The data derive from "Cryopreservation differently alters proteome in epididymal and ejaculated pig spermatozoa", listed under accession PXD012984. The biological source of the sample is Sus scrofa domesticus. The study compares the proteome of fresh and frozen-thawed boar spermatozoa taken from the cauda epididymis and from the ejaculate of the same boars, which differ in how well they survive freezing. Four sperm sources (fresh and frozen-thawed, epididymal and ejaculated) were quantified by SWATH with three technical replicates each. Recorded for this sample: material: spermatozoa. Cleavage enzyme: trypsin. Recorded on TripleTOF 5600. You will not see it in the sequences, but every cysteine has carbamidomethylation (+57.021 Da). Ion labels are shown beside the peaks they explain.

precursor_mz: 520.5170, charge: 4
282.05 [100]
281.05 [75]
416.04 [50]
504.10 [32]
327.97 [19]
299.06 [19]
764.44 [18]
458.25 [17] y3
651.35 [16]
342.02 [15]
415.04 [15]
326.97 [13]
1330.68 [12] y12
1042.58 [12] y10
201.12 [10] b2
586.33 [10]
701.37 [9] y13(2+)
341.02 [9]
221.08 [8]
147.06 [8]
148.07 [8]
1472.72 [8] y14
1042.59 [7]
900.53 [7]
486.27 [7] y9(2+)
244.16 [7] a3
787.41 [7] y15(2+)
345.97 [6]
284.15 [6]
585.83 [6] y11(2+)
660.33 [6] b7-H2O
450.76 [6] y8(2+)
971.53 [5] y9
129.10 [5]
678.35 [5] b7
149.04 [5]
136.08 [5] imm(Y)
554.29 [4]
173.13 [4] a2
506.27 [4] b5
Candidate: SLAAYTAACQAAGSAVKPWR
Confidence: firm, 99%
Mods: only the fixed ones; Formula: C91H143N27O27S; Precursor error: +1.0 ppm; Bonds covered: 10 of 19; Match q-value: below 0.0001; Residues the ladder does not order: S1-L2, A3-Y5, G13-K17, P18-R20